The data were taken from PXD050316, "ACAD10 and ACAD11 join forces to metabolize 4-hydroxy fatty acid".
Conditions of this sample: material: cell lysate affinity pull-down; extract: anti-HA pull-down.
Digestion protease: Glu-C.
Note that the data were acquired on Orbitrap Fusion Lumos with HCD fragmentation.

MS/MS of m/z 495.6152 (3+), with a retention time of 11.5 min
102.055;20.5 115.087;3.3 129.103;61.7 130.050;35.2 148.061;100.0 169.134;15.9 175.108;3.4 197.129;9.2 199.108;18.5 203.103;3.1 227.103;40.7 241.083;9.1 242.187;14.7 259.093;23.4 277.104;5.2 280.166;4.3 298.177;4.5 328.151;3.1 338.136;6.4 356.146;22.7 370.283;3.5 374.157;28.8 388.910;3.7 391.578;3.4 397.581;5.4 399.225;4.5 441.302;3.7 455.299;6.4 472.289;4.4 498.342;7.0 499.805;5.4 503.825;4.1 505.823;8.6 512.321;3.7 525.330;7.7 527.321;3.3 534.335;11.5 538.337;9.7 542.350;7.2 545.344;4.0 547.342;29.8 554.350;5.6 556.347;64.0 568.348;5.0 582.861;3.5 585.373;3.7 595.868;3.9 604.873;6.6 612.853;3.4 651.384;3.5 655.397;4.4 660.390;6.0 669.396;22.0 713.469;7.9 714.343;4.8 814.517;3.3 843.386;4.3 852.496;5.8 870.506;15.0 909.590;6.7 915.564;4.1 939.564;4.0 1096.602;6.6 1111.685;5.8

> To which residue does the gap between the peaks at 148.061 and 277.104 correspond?
Taking the difference yields 129.043, in agreement with glutamate (E), residue mass 129.043.

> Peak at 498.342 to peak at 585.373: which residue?
Gap 87.031: serine (S), residue mass 87.032.

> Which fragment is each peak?
imm E	102.06
y1-18	130.05
y1	148.06
int(PV-28)	169.13
int(TT-28)	175.11
int(PV)	197.13
int(TP)	199.11
int(TT)	203.10
int(PE)	227.10
b2	242.19
y2-18	259.09
y2	277.10
int(PVT-18)	280.17
int(PVT)	298.18
int(TPE)	328.15
y3-18	356.15
b3	370.28
y3	374.16
int(PVTT)	399.23
b8^2	455.30
int(KKQS)	472.29
b4	498.34
b9^2	505.82
b10-18^2	547.34
b10^2	556.35
b5-17	568.35
b5	585.37
b11-18^2	595.87
b11^2	604.87
b12-18^2	660.39
b12^2	669.40
b6	713.47
b8	909.59
b10	1111.69

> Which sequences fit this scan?
LKKQSKPVTTPEE [99%]

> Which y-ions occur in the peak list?
y1, y2 and y3.

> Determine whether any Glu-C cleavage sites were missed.
1 (after E12).

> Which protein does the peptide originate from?
60 kDa heat shock protein, mitochondrial (HSPD1, P10809), residues 155 to 167.